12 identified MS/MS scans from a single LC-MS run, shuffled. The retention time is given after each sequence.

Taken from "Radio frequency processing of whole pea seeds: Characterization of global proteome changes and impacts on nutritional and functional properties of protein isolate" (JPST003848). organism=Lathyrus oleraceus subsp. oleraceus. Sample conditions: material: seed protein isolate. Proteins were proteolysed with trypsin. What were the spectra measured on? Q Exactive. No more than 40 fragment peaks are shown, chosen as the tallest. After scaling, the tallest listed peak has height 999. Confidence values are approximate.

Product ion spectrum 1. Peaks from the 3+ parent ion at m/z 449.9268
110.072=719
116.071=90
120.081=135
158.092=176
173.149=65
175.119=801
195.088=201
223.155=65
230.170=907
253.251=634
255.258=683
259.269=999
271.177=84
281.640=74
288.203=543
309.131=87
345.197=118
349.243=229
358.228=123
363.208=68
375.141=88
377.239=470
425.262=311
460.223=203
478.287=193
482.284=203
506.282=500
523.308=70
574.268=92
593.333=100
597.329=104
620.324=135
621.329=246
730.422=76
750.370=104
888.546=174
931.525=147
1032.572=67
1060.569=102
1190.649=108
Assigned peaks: 158.092 y1-NH3, 175.119 y1, 230.170 intact tag, 271.177 y2-NH3, 288.203 y2, 345.197 b1, 460.223 b2, 574.268 b3, 888.546 y5, 931.525 b4, 1032.572 a5, 1060.569 b5
First choice: (+229.16)-DDNK(+229.16)ELR - 0.99
Recorded at 23.2 min

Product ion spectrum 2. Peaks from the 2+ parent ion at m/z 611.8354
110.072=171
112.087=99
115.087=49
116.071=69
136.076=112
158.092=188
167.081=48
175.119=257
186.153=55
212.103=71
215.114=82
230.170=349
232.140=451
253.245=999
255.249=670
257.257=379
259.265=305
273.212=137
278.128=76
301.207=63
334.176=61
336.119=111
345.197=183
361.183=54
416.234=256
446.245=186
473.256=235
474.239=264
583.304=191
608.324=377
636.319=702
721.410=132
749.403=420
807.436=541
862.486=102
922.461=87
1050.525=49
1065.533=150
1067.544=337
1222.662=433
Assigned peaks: 112.087 immonium R-NH3, 136.076 immonium Y, 158.092 y1-NH3, 175.119 y1, 215.114 y2-NH3, 230.170 intact tag, 232.140 y2, 273.212 a1, 301.207 b1, 334.176 int GYI, 336.119 int DGY, 361.183 y3, 416.234 b2, 473.256 b3, 608.324 a4, 636.319 b4, 721.410 a5, 749.403 b5, 807.436 y7, 862.486 b6, 922.461 y8, 1222.662 prec
First choice: (+229.16)-ADGYILEGR - 0.99
Recorded at 42.6 min

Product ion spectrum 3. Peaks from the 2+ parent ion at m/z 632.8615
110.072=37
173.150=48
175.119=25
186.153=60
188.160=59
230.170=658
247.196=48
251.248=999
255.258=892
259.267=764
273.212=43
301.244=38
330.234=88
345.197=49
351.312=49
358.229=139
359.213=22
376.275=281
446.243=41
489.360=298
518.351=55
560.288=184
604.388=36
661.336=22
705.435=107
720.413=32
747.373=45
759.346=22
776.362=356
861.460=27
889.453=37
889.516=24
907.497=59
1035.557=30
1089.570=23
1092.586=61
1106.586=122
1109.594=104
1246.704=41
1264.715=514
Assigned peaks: 230.170 intact tag, 330.234 a1, 358.229 b1, 376.275 y1, 489.360 y2, 560.288 b3, 604.388 y3, 661.336 b4, 705.435 y4, 776.362 b5, 889.453 b6, 907.497 y6, 1264.715 prec
First choice: (+229.16)-QSDTDIK(+229.16) - 0.95
Recorded at 29.0 min

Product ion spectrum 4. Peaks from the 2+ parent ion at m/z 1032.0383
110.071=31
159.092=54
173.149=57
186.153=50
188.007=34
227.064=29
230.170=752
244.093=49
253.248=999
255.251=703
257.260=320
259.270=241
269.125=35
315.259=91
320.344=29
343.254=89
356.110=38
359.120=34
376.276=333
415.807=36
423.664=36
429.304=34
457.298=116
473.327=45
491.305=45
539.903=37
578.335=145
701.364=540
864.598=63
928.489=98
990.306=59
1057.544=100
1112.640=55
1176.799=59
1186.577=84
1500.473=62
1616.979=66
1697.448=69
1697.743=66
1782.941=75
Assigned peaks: 159.092 immonium W, 230.170 intact tag, 315.259 a1, 343.254 b1, 359.120 int NED, 376.276 y1, 429.304 a2, 457.298 b2, 491.305 y2, 578.335 y3, 701.364 b4, 928.489 b6, 1057.544 b7, 1186.577 b8
First choice: (+229.16)-LNEDINEEWISDK(+229.16) - 0.99
Recorded at 63.9 min

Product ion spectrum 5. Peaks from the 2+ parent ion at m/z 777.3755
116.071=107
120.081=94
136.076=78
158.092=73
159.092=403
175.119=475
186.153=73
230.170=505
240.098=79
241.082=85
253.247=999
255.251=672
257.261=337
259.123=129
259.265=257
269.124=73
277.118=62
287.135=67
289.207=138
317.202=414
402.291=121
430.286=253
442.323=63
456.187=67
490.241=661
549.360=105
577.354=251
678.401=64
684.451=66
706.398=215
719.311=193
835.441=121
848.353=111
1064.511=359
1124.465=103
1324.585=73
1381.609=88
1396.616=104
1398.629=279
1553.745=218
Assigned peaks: 120.081 immonium F, 158.092 y1-NH3, 159.092 immonium W, 175.119 y1, 230.170 intact tag, 277.118 int FE, 287.135 y2-NH3, 289.207 a1, 317.202 b1, 402.291 a2, 430.286 b2, 490.241 y3, 549.360 a3, 577.354 b3, 678.401 a4, 706.398 b4, 719.311 y6, 835.441 b5, 848.353 y7, 1064.511 b8, 1124.465 y9, 1553.745 prec
First choice: (+229.16)-SLFEEGGDWER - 0.99
Recorded at 54.7 min

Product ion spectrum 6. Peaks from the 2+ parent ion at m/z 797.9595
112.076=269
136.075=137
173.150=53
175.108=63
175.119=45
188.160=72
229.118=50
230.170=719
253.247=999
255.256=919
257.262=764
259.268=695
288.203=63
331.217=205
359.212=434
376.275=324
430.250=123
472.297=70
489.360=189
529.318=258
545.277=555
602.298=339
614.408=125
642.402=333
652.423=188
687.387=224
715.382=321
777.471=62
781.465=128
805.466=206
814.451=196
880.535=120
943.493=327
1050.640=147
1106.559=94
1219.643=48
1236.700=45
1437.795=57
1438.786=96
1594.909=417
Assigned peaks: 136.075 immonium Y, 230.170 intact tag, 331.217 a1, 359.212 b1, 376.275 y1, 430.250 b2, 489.360 y2, 545.277 b3, 602.298 b4, 652.423 y3, 687.387 a5, 715.382 b5, 781.465 y4, 814.451 b6, 880.535 y5, 943.493 b7, 1050.640 y7, 1106.559 b8, 1219.643 b9, 1236.700 y9, 1594.909 prec
First choice: (+229.16)-EADGIVEYLK(+229.16) - 0.99
Recorded at 62.1 min

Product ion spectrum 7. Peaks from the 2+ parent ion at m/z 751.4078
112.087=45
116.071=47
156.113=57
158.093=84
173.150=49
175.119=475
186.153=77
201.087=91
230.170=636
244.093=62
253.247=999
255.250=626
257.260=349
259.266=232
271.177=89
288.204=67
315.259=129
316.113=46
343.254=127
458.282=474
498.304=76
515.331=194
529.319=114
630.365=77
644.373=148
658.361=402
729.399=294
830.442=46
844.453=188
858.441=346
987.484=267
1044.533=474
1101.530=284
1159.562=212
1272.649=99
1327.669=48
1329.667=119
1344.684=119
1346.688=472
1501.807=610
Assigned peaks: 112.087 immonium R-NH3, 158.093 y1-NH3, 175.119 y1, 201.087 int AE, 230.170 intact tag, 244.093 int EN, 271.177 y2-NH3, 288.204 y2, 315.259 a1, 316.113 int DAE, 343.254 b1, 458.282 b2, 498.304 y4-NH3, 515.331 y4, 529.319 b3, 630.365 a4, 644.373 y5, 658.361 b4, 729.399 b5, 830.442 a6, 844.453 y7, 858.441 b6, 987.484 b7, 1044.533 y9, 1101.530 b8, 1159.562 y10, 1501.807 prec
First choice: (+229.16)-LDAEAEENLLR - 0.99
Recorded at 56.0 min

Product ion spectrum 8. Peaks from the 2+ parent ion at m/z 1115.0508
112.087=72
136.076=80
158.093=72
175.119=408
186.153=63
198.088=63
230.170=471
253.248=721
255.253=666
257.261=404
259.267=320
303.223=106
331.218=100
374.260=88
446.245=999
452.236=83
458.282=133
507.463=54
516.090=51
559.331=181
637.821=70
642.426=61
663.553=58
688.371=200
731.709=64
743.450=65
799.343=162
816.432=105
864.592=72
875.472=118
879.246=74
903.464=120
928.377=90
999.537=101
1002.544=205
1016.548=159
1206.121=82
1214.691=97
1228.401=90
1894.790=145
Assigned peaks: 112.087 immonium R-NH3, 136.076 immonium Y, 158.093 y1-NH3, 175.119 y1, 230.170 intact tag, 303.223 a1, 331.218 b1, 446.245 b2, 559.331 b3, 688.371 b4, 799.343 y6, 816.432 b5, 875.472 a6, 903.464 b6, 928.377 y7, 1016.548 b7, 1214.691 b9
First choice: (+229.16)-TDIEQSIVVSEYSQMDR - 0.99
Recorded at 62.9 min

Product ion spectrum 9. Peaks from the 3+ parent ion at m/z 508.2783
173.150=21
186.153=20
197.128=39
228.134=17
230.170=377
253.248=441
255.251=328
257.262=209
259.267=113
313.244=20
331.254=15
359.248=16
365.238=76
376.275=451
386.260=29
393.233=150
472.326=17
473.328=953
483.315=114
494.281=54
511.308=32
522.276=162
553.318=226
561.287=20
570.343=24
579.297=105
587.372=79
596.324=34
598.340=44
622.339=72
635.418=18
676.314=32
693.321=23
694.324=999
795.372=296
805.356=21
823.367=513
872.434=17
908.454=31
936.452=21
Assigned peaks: 228.134 int IN, 230.170 intact tag, 359.248 y1-NH3, 365.238 a1, 376.275 y1, 393.233 b1, 473.328 y2, 494.281 a2, 522.276 b2, 561.287 b3-H2O, 570.343 y3-NH3, 579.297 b3, 587.372 y3, 676.314 b4-H2O, 694.324 b4, 795.372 a5, 805.356 b5-H2O, 823.367 b5, 908.454 a6, 936.452 b6
First choice: (+229.16)-YEGDEINPK(+229.16) - 0.99
Recorded at 39.9 min

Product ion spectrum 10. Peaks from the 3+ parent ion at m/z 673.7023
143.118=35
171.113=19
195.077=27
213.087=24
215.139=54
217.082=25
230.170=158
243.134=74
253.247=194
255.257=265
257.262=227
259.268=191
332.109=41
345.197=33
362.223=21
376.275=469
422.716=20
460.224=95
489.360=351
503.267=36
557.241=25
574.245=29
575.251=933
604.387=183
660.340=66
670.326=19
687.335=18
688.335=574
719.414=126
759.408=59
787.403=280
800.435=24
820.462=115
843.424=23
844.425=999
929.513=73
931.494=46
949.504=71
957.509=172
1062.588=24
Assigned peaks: 143.118 int GI-CO, 171.113 int GI, 215.139 int LE-CO, 217.082 int TD, 230.170 intact tag, 243.134 int LE, 332.109 int TDD, 345.197 b1, 376.275 y1, 460.224 b2, 489.360 y2, 557.241 b3-H2O, 575.251 b3, 604.387 y3, 660.340 a4, 670.326 b4-H2O, 688.335 b4, 719.414 y4, 759.408 a5, 787.403 b5, 820.462 y5, 844.425 b6, 929.513 a7, 931.494 y6-H2O, 949.504 y6, 957.509 b7, 1062.588 y7
First choice: (+229.16)-DDDIVGILETDDIK(+229.16) - 0.99
Recorded at 76.7 min

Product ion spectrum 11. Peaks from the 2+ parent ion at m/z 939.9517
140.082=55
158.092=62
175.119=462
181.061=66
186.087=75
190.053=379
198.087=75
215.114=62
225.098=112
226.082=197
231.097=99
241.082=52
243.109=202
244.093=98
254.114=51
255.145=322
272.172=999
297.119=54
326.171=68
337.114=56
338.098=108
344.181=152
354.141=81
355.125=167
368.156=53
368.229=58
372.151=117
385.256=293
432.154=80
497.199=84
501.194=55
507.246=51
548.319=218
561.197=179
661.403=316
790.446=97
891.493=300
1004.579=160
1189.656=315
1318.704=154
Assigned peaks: 158.092 y1-NH3, 175.119 y1, 186.087 int GQ, 190.053 b1, 215.114 int QN-CO, 226.082 int NE-H2O, 231.097 int TE, 243.109 int QN, 244.093 int NE, 254.114 b2-CH4SO, 255.145 y2-NH3, 272.172 y2, 326.171 int ITE-H2O, 344.181 int ITE, 354.141 int QNE-H2O, 368.156 b3-CH4SO, 368.229 y3-NH3, 372.151 int QNE, 385.256 y3, 432.154 b3, 497.199 b4-CH4SO, 501.194 int QNEE, 507.246 int TELY, 548.319 y4, 561.197 b4, 661.403 y5, 790.446 y6, 891.493 y7, 1004.579 y8, 1189.656 y10, 1318.704 y11
First choice: (+42.01)-M(+15.99)QNEEGQITELYIPR - 0.99
Recorded at 65.5 min

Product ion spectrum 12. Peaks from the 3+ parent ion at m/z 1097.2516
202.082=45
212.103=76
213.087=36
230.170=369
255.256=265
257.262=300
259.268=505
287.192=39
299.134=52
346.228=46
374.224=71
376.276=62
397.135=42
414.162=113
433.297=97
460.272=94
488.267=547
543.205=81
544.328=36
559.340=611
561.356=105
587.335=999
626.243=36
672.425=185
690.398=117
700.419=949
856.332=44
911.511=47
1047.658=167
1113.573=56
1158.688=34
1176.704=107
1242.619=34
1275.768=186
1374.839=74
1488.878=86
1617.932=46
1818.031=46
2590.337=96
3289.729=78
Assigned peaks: 202.082 int SN, 212.103 int PN, 230.170 intact tag, 287.192 b1, 299.134 int PNS, 346.228 a2, 374.224 b2, 376.276 y1, 414.162 int PNSD, 433.297 y2, 460.272 a3, 488.267 b3, 543.205 int PNSDE, 544.328 y3-NH3, 559.340 a4, 561.356 y3, 587.335 b4, 672.425 a5, 690.398 y4, 700.419 b5, 911.511 b7, 1047.658 y5, 1113.573 b9, 1158.688 y6-H2O, 1176.704 y6, 1242.619 b10, 1275.768 y7, 1374.839 y8, 1488.878 y9, 1617.932 y10, 1818.031 y12, 2590.337 y19, 3289.729 prec
First choice: (+229.16)-GSNVIPNSDETETVENVVEK(+229.16)EQGK(+229.16) - 0.99
Recorded at 60.1 min